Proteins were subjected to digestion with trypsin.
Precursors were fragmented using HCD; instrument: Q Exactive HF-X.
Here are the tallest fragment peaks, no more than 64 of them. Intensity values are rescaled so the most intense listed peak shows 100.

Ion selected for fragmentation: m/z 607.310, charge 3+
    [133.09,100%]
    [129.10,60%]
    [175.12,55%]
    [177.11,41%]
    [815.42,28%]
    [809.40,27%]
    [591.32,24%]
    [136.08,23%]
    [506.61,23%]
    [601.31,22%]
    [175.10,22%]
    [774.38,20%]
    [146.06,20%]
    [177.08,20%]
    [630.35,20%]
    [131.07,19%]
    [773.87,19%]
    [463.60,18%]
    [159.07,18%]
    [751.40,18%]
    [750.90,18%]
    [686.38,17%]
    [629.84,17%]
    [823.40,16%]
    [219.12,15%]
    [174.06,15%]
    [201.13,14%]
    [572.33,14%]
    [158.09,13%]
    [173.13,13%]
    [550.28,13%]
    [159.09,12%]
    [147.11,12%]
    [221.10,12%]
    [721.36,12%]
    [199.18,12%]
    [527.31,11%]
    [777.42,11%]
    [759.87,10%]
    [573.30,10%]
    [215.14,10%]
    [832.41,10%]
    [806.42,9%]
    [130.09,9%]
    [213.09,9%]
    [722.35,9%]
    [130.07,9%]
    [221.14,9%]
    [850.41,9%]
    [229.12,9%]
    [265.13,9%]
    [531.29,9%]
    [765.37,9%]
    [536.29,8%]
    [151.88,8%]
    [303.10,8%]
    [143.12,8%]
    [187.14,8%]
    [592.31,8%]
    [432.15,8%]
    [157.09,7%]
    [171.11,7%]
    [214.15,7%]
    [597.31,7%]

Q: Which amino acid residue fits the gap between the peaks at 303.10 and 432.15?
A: The spacing of 129.05 matches glutamate (E), whose residue mass is 129.04.

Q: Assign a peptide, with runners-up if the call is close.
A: (ac)-MEELLRRELGCSSVR
Assignment confidence: 0.99
Other contenders: none

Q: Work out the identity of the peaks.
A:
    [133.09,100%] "?"
    [129.10,60%] "?"
    [175.12,55%] "y1+"
    [177.11,41%] "?"
    [815.42,28%] "y14-NH3++"
    [809.40,27%] "?"
    [591.32,24%] "?"
    [136.08,23%] "?"
    [506.61,23%] "y13+++"
    [601.31,22%] "precursor-H2O+++"
    [175.10,22%] "?"
    [774.38,20%] "b13++ isotope"
    [146.06,20%] "a1+"
    [177.08,20%] "?"
    [630.35,20%] "?"
    [131.07,19%] "?"
    [773.87,19%] "b13++"
    [463.60,18%] "y12+++"
    [159.07,18%] "?"
    [751.40,18%] "y13-NH3++ isotope"
    [750.90,18%] "y13-NH3++"
    [686.38,17%] "y12-NH3++"
    [629.84,17%] "y11-NH3++"
    [823.40,16%] "b14++"
    [219.12,15%] "?"
    [174.06,15%] "b1+"
    [201.13,14%] "?"
    [572.33,14%] "?"
    [158.09,13%] "y1-NH3+"
    [173.13,13%] "?"
    [550.28,13%] "b8++"
    [159.09,12%] "?"
    [147.11,12%] "?"
    [221.10,12%] "?"
    [721.36,12%] "y7+"
    [199.18,12%] "?"
    [527.31,11%] "?"
    [777.42,11%] "?"
    [759.87,10%] "?"
    [573.30,10%] "y10-NH3++"
    [215.14,10%] "?"
    [832.41,10%] "y8-H2O+"
    [806.42,9%] "?"
    [130.09,9%] "?"
    [213.09,9%] "?"
    [722.35,9%] "?"
    [130.07,9%] "?"
    [221.14,9%] "?"
    [850.41,9%] "y8+"
    [229.12,9%] "?"
    [265.13,9%] "?"
    [531.29,9%] "?"
    [765.37,9%] "b13-NH3++"
    [536.29,8%] "?"
    [151.88,8%] "?"
    [303.10,8%] "b2+"
    [143.12,8%] "?"
    [187.14,8%] "?"
    [592.31,8%] "?"
    [432.15,8%] "b3+"
    [157.09,7%] "?"
    [171.11,7%] "?"
    [214.15,7%] "?"
    [597.31,7%] "?"